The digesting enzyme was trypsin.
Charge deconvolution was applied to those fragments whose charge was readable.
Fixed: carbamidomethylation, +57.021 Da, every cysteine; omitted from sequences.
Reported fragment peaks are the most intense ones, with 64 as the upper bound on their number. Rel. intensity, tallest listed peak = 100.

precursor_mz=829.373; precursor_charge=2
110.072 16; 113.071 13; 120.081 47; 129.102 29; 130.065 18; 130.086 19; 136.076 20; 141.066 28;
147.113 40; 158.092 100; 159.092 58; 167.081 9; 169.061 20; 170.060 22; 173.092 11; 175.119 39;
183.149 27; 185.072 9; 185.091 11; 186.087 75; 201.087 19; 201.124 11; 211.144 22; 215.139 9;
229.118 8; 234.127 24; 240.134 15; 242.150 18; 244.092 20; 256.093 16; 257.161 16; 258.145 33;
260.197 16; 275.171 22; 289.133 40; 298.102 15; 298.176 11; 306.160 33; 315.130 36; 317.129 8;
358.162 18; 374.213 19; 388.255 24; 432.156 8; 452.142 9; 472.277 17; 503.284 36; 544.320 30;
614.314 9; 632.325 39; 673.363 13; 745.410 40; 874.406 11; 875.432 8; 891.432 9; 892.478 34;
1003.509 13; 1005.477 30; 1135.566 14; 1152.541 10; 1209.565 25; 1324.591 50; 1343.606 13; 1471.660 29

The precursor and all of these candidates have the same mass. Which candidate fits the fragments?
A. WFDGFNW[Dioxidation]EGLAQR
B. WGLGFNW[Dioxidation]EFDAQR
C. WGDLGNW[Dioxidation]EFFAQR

A fits best.

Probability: 0.90
Explained peaks: 120.081 -> immonium F, 158.092 -> y1-NH3, 159.092 -> immonium W, 175.119 -> y1, 242.150 -> internal-GLA, 306.160 -> a2, 374.213 -> y3, 544.320 -> y5, 673.363 -> y6, 874.406 -> y7-NH3, 891.432 -> y7, 1005.477 -> y8, 1152.541 -> y9, 1209.565 -> y10, 1324.591 -> y11, 1471.660 -> y12